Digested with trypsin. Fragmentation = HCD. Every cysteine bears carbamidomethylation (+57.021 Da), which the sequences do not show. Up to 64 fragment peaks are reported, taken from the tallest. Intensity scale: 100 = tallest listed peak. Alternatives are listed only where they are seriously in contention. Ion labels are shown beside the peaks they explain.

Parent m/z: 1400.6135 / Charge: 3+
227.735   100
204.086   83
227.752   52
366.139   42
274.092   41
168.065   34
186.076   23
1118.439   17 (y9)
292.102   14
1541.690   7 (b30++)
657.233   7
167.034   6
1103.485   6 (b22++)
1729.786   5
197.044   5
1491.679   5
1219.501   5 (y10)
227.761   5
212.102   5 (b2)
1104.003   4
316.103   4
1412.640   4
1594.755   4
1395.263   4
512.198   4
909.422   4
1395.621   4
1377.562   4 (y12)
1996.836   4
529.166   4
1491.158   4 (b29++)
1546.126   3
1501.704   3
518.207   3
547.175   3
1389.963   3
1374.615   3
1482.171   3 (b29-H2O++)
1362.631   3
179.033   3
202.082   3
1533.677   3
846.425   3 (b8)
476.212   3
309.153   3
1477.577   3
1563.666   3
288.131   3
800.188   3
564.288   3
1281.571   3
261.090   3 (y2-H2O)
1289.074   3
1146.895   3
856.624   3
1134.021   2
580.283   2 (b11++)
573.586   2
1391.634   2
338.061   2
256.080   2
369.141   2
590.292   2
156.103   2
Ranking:
  NPHVQQAAQNAAM[+15.9949]GAAQGAMNQPQTQYSATPNYTYSNEM [very weak]
  NPHVQQAAQNAAMGAAQGAM[+15.9949]NQPQTQYSATPNYTYSNEM [very weak]
Localization is not certain.